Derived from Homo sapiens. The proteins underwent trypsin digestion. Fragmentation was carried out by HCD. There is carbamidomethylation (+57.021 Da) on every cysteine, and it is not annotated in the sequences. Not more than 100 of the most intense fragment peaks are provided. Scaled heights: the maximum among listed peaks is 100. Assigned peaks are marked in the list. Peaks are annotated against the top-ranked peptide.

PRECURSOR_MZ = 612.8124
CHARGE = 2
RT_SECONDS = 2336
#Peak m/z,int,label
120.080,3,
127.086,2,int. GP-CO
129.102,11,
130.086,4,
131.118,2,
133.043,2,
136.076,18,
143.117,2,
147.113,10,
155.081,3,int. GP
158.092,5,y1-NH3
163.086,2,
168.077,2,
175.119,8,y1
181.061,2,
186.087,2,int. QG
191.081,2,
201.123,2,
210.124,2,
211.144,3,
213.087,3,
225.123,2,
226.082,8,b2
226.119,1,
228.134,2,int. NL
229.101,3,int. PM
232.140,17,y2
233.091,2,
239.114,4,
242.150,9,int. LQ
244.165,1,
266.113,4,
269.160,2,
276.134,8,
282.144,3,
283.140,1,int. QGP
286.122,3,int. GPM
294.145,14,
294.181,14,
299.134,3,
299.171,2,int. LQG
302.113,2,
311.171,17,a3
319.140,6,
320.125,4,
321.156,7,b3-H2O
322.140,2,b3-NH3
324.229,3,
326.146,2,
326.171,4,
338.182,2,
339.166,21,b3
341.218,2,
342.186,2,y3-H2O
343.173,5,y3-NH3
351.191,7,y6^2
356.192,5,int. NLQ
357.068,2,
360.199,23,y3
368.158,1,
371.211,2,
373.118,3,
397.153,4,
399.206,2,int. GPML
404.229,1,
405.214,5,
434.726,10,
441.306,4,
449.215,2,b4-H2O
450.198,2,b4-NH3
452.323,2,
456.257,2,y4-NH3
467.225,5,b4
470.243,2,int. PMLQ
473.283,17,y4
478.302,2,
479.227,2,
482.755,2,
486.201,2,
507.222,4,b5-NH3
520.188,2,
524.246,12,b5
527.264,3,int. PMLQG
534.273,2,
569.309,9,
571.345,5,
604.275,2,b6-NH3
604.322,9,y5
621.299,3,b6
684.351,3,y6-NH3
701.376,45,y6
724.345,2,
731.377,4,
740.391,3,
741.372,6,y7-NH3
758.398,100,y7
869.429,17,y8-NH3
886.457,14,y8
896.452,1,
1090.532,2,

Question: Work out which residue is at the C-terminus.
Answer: That is arginine (R).

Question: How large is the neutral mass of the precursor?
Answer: With 1.00728 as the proton mass, (m/z − 1.00728) × 2 = 1223.610 Da.

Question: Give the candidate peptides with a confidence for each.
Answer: (-17.03)-QNLQGPMLQGR
Est. probability: 99%
Alternative assignments: n/a

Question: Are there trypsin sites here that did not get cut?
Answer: It has none.

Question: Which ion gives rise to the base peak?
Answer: Peak at m/z 758.398, assigned y7: the last 7 residues (GPMLQGR), charge 1+.